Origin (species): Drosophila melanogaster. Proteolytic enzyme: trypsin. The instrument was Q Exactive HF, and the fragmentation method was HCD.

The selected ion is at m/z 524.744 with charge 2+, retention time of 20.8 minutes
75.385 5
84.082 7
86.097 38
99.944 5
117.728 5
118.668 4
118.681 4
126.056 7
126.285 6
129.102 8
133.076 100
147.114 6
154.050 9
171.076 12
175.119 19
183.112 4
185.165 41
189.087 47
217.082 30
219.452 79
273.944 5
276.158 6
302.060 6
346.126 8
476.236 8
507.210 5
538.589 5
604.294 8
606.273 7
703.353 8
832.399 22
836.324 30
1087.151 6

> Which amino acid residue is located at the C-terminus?
K (lysine).

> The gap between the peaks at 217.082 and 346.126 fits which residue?
The difference is 129.044, which corresponds to glutamate (E), residue mass 129.043.

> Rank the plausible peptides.
SEEVQEEAK (prob. 99%)

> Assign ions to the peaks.
y1 at 147.114; y4 at 476.236; y5 at 604.294; y6 at 703.353; y7 at 832.399; b2 at 217.082; b3 at 346.126; y1-H2O at 129.102; a2 at 189.087; imm(K-NH3) at 84.082

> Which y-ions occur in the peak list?
y1, y4, y5, y6 and y7.

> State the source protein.
Titin (sls, Q9I7U4), residues 15989 to 15997.